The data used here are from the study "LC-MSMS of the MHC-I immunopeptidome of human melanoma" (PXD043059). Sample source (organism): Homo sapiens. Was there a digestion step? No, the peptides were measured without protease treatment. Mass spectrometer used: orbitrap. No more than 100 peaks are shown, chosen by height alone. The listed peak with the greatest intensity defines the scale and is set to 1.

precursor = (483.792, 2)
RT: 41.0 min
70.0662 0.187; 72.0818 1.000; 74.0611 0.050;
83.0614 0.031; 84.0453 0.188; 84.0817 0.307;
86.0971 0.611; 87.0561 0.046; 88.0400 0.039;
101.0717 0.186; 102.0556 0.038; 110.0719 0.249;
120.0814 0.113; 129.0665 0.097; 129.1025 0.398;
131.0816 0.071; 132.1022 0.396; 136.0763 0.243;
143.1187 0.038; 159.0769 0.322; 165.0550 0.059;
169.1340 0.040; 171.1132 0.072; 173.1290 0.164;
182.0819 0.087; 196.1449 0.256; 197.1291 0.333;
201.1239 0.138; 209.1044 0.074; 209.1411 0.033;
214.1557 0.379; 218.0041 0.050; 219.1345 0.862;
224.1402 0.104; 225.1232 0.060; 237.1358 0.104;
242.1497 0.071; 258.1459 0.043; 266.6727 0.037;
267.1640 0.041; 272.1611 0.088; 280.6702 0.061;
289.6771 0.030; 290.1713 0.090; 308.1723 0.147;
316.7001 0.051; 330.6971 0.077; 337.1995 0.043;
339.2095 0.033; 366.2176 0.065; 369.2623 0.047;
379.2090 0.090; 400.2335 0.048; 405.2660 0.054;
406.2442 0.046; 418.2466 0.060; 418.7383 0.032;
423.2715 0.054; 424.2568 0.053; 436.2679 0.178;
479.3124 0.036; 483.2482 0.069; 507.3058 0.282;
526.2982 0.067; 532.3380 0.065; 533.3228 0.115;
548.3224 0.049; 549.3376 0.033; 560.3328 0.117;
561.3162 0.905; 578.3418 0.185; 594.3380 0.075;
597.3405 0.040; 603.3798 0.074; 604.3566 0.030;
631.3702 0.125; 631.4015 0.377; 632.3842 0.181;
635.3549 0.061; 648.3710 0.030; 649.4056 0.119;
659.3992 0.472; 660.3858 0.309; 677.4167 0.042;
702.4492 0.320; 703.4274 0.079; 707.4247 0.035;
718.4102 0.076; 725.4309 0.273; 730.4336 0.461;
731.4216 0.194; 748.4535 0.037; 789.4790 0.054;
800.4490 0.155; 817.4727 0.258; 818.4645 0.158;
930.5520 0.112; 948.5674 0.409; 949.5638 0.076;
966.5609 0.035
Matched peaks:
  132.1022 y1
  219.1345 y2
  290.1713 y3
  526.2982 y5
  597.3405 y6
  725.4309 y7
  242.1497 b2
  578.3418 b5
  289.6771 b5^2+
  677.4167 b6
  339.2095 b6^2+
  748.4535 b7
  418.2466 b8^2+
  201.1239 y2-H2O
  272.1611 y3-H2O
  707.4247 y7-H2O
  224.1402 b2-H2O
  225.1232 b2-NH3
  423.2715 b4-H2O
  424.2568 b4-NH3
  560.3328 b5-H2O
  561.3162 b5-NH3
  280.6702 b5-H2O^2+
  659.3992 b6-H2O
  660.3858 b6-NH3
  330.6971 b6-NH3^2+
  730.4336 b7-H2O
  731.4216 b7-NH3
  366.2176 b7-NH3^2+
  817.4727 b8-H2O
  818.4645 b8-NH3
  101.0717 a1
  214.1557 a2
  131.0816 internal AS-CO
  143.1187 internal VA-CO
  159.0769 internal AS
  171.1132 internal VA
  209.1044 internal AH
  209.1411 internal HV-CO
  237.1358 internal HV
  258.1459 internal VAS
  308.1723 internal AHV
  337.1995 internal KAH
  379.2090 internal AHVA
  436.2679 internal KAHV
  72.0818 immonium V
  84.0453 immonium Q-NH3
  84.0817 immonium K-NH3
  86.0971 immonium L/I
  110.0719 immonium H
Possible identities:
* QIKAHVASL [secure]
Modifications: none
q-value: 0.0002
Source protein: Ubiquitin-like FUBI-ribosomal protein eS30 fusion protein (FAU, P62861)
Protein positions: 23-31
Observed mass: 965.569 Da
Stretches of unproven order: Q1-I2